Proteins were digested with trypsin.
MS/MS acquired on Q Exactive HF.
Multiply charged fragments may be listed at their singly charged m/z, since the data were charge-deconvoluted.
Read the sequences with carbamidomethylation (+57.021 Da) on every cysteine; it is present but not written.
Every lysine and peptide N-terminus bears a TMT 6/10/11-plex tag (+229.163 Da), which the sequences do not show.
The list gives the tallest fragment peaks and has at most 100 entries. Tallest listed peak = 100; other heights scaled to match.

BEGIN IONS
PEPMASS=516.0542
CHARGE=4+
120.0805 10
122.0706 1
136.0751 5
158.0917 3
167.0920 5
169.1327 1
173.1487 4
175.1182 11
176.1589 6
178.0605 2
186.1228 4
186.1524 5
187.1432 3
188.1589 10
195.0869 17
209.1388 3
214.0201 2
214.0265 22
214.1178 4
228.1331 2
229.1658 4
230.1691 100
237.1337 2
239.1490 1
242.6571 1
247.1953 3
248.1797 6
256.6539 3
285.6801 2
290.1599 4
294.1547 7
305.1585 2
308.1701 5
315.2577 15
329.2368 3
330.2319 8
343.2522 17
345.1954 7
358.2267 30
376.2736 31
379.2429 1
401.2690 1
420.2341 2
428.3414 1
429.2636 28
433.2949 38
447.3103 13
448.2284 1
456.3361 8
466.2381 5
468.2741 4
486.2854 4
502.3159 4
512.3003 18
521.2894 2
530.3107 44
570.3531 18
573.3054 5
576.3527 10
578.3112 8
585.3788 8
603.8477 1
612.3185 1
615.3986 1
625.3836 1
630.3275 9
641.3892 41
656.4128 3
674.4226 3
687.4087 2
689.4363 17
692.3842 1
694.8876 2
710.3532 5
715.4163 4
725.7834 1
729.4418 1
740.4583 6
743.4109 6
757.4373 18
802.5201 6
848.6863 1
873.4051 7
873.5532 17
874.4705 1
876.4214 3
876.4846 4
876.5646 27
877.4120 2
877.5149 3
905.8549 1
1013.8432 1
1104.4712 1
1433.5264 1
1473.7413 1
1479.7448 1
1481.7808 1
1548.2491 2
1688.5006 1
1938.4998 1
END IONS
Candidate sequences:
1. QATINVGTIGHVAHGK (prob. 0.99)
Mods: only the fixed ones
Monoisotopic mass: 2060.1897 Da
Mass error: -0.9 ppm
Neutral mass: 2060.188 Da
Fragment ions: 376.2736 is y1; 433.2949 is y2; 570.3531 is y3; 285.6801 is y3²⁺; 641.3892 is y4; 740.4583 is y5; 877.5149 is y6; 358.2267 is b1; 429.2636 is b2; 530.3107 is b3; 757.4373 is b5; 512.3003 is b3-H2O; 625.3836 is b4-H2O; 330.2319 is a1; 401.2690 is a2; 502.3159 is a3; 729.4418 is a5; 294.1547 is int. GHV; 308.1701 is int. IGH; 230.1691 is intact tag